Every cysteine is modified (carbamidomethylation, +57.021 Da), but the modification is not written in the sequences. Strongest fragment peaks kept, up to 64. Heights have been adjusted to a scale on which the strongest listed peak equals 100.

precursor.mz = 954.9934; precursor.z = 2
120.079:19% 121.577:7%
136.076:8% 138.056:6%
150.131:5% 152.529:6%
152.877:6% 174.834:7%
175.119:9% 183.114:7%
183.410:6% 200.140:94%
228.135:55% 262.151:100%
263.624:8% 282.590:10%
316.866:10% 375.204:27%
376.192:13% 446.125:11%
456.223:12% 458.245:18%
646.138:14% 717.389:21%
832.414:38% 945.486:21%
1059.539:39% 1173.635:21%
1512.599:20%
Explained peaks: 175.119 is y1, 262.151 is y2, 376.192 is y3, 717.389 is y6, 832.414 is y7, 945.486 is y8, 1059.539 is y9, 228.135 is b2, 375.204 is b3, 458.245 is b4-H2O, 200.140 is a2, 120.079 is immonium F
Putative peptide: NIFTFNLNLN(deam)DILNSR, 50% or NIFTFNLNLN(deam)DIINSR, 50%

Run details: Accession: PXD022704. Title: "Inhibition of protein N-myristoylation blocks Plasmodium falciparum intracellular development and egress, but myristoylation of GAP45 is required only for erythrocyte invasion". Organism of origin: Plasmodium falciparum 3D7. Saponin-lysed parasites; YnMyr-labelled proteins clicked to AzTB biotin, neutravidin-enriched, reduced, alkylated, on-bead trypsin digested, StageTip desalted; nanoLC C18 50 cm, Q Exactive DDA HCD, label-free quantification. Sample details: strain: 3D7; material: schizont-stage parasites (saponin-lysed infected erythrocytes); treatment: vehicle (DMSO); time: 11 hours labelling, 34 to 45 hours post-invasion; medium: RPMI 1640 with Albumax II; extract: YnMyr-labelled proteins, neutravidin enriched. The protease here was trypsin. Instrument of acquisition: Q Exactive.